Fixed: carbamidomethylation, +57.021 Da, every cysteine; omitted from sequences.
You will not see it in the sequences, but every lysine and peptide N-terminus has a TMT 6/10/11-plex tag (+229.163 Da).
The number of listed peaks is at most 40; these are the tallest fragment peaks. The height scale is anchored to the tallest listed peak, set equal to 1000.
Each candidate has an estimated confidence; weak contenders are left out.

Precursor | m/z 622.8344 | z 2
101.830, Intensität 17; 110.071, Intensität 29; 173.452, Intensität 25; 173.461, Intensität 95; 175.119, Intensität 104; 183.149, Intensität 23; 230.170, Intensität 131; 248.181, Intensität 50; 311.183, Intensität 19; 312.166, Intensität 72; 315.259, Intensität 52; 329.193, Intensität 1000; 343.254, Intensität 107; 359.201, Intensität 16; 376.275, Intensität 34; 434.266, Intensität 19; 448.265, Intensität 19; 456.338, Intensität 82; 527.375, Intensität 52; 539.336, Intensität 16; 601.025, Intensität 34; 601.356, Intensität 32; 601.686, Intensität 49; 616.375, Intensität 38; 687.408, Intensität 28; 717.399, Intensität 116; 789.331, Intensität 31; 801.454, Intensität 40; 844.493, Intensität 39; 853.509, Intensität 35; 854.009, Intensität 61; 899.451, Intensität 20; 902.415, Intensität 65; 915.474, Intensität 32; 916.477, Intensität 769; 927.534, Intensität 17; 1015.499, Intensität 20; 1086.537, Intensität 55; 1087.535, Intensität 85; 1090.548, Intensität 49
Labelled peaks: 175.119 = y1 +R, 329.193 = y3 +PG, 789.331 = y7, 902.415 = y8 +L, 343.254 = b1 +I, 456.338 = b2 +L, 527.375 = b3 +A, 687.408 = b4 +C, 801.454 = b5 +N, 916.477 = b6 +D, 311.183 = y3-H2O, 312.166 = y3-NH3, 899.451 = b6-NH3, 315.259 = a1, 230.170 = intact tag
Top candidate: ILACNDPGR (0.99)
Error: -0.3 ppm
Explained intensity: 72%
Cleavages seen: 7 of 8
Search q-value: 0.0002
Protein match: TBC1 domain family member 24 (TBC1D24, Q9ULP9)
Neutral mass: 1243.654 Da

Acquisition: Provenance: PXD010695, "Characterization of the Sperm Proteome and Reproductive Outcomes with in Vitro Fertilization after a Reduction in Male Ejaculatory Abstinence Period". Species of origin: Homo sapiens. Experimental condition: material: sperm from semen; clinical group: normal. The proteins were cleaved with trypsin. These are HCD spectra acquired on Orbitrap Fusion.